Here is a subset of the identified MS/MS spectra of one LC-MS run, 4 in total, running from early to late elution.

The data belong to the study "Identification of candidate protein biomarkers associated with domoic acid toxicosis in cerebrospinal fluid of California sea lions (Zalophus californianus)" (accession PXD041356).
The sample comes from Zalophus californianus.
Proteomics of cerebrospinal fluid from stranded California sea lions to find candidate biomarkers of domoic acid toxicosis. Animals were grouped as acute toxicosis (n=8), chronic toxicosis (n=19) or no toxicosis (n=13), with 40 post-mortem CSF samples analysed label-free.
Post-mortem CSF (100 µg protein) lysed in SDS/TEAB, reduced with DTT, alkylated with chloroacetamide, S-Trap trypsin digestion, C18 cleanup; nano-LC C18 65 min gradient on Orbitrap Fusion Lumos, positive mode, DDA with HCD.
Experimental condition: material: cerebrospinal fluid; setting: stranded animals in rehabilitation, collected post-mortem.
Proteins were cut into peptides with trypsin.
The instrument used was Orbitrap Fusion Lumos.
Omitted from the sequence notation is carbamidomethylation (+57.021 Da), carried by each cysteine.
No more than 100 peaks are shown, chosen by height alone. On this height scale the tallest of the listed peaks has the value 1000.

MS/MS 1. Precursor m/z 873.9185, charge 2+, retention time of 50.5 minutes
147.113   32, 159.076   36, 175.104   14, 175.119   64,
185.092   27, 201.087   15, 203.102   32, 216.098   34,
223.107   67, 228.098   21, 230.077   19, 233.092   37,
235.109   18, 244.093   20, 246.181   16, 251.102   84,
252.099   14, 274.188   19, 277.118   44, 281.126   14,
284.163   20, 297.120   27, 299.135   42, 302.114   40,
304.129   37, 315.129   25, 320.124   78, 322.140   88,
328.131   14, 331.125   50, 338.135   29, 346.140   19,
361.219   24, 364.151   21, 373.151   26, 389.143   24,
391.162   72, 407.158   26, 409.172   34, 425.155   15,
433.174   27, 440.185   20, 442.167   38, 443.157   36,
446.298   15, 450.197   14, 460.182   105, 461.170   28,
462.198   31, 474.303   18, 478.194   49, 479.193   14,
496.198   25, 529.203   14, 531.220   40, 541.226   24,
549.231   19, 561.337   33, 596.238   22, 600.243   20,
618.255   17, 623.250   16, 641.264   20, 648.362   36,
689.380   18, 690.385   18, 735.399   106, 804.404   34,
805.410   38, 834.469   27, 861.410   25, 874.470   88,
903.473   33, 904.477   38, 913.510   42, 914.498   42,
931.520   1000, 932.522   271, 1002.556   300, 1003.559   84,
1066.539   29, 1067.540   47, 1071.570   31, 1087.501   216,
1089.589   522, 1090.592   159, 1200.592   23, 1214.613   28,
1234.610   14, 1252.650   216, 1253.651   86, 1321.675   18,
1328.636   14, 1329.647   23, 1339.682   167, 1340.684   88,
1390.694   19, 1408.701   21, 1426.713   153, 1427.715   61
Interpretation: TTSQDFYVDENTVVK at M+1
Estimated probability: 0.90
PTMs: none
Theoretical neutral mass: 1744.8156 Da
Backbone bonds with an ion: 9 of 14
Taxon: Zalophus californianus
Order not shown by the fragments: S3-Q4, D5-F6, E10-N11, T12-V13
Ions assigned: 1067.540 is y9 M+1 | 904.477 is y8 M+1 | 805.410 is y7 M+1 | 804.404 is y7 | 903.473 is y8 | 203.102 is b2 | 147.113 is y1 | 1066.539 is y9 | 185.092 is b2-H2O | 1329.647 is y11 M+1 | 690.385 is y6 M+1 | 689.380 is y6 | 246.181 is y2 | 446.298 is y4 | 1328.636 is y11

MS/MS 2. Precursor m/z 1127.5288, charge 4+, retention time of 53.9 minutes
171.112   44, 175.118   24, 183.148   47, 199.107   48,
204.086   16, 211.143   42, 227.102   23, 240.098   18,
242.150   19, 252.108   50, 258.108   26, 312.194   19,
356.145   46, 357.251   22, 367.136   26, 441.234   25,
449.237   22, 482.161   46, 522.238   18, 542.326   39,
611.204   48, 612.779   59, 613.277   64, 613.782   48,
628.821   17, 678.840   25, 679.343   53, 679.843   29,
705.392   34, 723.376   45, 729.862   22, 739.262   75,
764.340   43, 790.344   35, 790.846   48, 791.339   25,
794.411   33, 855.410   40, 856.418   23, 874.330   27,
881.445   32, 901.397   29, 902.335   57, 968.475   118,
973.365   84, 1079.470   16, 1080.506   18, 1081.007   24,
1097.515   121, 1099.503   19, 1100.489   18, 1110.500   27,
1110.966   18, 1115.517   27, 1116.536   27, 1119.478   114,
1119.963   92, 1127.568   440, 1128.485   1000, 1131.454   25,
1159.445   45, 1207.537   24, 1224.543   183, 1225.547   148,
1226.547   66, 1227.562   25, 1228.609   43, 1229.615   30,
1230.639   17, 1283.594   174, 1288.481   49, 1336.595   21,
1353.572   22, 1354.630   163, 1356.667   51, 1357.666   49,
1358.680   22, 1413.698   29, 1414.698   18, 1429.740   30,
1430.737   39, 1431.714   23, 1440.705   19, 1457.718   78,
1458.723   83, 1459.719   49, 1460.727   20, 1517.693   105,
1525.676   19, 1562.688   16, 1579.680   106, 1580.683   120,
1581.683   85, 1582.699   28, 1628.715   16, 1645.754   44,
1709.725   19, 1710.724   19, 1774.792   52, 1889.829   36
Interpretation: TPLEEERPYLQTPTSSEQGDSPIIQEPEEPPEHGEESSQK at M+2
Estimated probability: 0.85
PTMs: none
Theoretical neutral mass: 4504.0678 Da
Backbone bonds with an ion: 15 of 39
Taxon: Zalophus californianus
Order not shown by the fragments: T1-P2, E5-R7, P8-Y9, P13-S21, P22-E26, P27-E28, P30-E32, G34-E36, S37-K40
Ions assigned: 1224.543 is y11 | 1225.547 is y11 M+1 | 1097.515 is b9-H2O | 1580.683 is y14 M+1 | 1579.680 is y14 | 1581.683 is y14 M+2 | 1458.723 is b12 M+1 | 1457.718 is b12 | 1226.547 is y11 M+2 | 613.277 is y11^2 M+1 | 612.779 is y11^2 | 679.343 is b11^2 M+1 | 1356.667 is b11 | 1459.719 is b12 M+2 | 1357.666 is b11 M+1 | 613.782 is y11^2 M+2 | 790.846 is y14^2 M+1 | 199.107 is b2 | 356.145 is int(EPE) | 171.112 is a2 | 764.340 is y7 | 1228.609 is b10 | 855.410 is b7 | 790.344 is y14^2 | 1229.615 is b10 M+1 | 679.843 is b11^2 M+2 | 901.397 is y8 | 1582.699 is y14 M+3 | 1115.517 is b9 | 678.840 is b11^2 | 441.234 is b4 | 1081.007 is y19^2 M+1 | 856.418 is b7 M+1 | 1358.680 is b11 M+2 | 1353.572 is y12 | 449.237 is y4 | 1460.727 is b12 M+3 | 1440.705 is b12-NH3 | 312.194 is b3 | 1080.506 is y19^2

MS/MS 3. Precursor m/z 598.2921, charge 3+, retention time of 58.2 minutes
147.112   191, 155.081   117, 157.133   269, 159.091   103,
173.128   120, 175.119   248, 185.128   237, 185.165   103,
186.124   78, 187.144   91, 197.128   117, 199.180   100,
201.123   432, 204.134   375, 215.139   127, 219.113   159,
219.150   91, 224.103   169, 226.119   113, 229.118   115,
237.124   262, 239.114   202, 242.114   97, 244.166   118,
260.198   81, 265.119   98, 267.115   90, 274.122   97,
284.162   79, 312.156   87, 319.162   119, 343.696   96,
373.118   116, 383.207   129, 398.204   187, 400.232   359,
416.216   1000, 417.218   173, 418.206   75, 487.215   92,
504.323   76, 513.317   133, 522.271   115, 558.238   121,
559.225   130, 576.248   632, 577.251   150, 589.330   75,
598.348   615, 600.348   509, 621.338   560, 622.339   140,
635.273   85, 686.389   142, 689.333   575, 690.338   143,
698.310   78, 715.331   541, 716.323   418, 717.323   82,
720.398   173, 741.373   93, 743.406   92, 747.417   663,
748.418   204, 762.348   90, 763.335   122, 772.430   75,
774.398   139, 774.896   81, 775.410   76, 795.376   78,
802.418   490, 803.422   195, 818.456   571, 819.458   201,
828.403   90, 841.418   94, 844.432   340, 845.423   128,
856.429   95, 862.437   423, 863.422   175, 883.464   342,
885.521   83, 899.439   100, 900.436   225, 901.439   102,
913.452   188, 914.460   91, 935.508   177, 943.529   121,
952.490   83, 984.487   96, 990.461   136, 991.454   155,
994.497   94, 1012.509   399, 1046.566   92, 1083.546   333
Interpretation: DLKENDFQLLCPDGK at M+1
Estimated probability: 0.99
PTMs: only the fixed ones
Theoretical neutral mass: 1790.8509 Da
Backbone bonds with an ion: 9 of 14
Taxon: Zalophus californianus
Order not shown by the fragments: D1-L2, K3-D6, F7-Q8
Ions assigned: 416.216 is y4 | 576.248 is y5 | 689.333 is y6 | 715.331 is b6 | 802.418 is y7 | 201.123 is a2 | 204.134 is y2 | 803.422 is y7 M+1 | 147.112 is y1 | 913.452 is y8-NH3 | 398.204 is y4-H2O | 417.218 is y4 M+1 | 577.251 is y5 M+1 | 690.338 is y6 M+1 | 990.461 is b8 | 559.225 is y5-NH3 | 558.238 is y5-H2O | 319.162 is y3 | 373.118 is int(CPD) | 229.118 is b2 | 487.215 is b8-NH3^2 | 914.460 is y8-NH3 M+1 | 698.310 is b6-NH3 | 186.124 is y2-H2O

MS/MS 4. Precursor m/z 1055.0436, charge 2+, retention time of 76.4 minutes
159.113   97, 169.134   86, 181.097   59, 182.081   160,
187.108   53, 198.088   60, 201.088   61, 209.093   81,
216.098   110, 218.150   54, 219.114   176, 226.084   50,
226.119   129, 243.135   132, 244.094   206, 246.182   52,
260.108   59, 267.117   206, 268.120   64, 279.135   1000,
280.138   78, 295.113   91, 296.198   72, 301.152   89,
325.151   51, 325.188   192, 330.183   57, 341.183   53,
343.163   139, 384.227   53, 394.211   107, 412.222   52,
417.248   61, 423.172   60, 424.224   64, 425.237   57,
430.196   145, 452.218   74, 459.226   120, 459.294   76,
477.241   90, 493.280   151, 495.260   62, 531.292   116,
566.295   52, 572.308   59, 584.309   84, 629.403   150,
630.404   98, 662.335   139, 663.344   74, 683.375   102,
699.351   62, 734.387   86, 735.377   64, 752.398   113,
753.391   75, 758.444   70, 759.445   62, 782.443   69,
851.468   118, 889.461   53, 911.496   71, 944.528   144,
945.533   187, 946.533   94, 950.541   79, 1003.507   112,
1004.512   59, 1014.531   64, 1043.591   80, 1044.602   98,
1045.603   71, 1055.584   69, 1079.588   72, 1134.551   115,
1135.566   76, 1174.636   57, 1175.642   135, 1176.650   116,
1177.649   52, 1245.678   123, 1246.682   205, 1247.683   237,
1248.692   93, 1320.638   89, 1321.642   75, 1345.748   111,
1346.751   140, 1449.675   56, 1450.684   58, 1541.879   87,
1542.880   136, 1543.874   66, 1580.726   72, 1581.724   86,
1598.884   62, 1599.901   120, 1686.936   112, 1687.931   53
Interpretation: YMQSGPVVAMVWEGLNVVK at M+2
Estimated probability: 0.90
PTMs: none
Theoretical neutral mass: 2106.0642 Da
Backbone bonds with an ion: 10 of 18
Taxon: Zalophus californianus
Order not shown by the fragments: Y1-M2, S4-V8, G14-L15, N16-V17, V18-K19
Ions assigned: 1247.683 is y11 M+2 | 267.117 is a2 | 1246.682 is y11 M+1 | 945.533 is y8 M+1 | 629.403 is y6 | 944.528 is y8 | 1175.642 is y10 M+1 | 1245.678 is y11 | 1176.650 is y10 M+2 | 630.404 is y6 M+1 | 1044.602 is y9 M+1 | 946.533 is y8 M+2 | 1248.692 is y11 M+3 | 295.113 is b2 | 1043.591 is y9 | 459.294 is y4 | 1045.603 is y9 M+2 | 758.444 is y7 | 268.120 is a2 M+1 | 759.445 is y7 M+1 | 423.172 is b3 | 1174.636 is y10 | 246.182 is y2 | 1177.649 is y10 M+3